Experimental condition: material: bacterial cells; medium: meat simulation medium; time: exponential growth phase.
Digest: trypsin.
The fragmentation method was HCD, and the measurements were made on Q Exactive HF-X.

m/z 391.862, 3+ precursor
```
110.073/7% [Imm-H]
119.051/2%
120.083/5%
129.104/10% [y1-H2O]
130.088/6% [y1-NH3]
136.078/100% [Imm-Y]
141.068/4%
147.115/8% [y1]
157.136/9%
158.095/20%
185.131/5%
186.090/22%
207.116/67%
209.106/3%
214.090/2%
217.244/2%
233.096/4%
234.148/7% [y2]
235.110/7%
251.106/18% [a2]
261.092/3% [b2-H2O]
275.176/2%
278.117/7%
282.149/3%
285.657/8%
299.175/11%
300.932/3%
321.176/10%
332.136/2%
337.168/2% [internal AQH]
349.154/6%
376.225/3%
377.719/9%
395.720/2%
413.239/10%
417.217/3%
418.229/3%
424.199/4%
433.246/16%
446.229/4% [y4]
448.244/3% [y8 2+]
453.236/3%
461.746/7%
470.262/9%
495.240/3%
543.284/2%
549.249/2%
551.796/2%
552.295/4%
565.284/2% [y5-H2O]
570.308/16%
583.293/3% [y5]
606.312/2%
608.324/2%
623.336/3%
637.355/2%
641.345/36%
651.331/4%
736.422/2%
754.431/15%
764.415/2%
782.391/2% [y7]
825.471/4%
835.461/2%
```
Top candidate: DYIAQHPDSK
Estimated confidence: firm
Mods: none
Formula: C51H76N14O18
Theoretical neutral mass: 1172.5462 Da
Explained intensity: 32%
Residues whose order the peaks leave open: D1-Y2, A4-Q5, P7-D8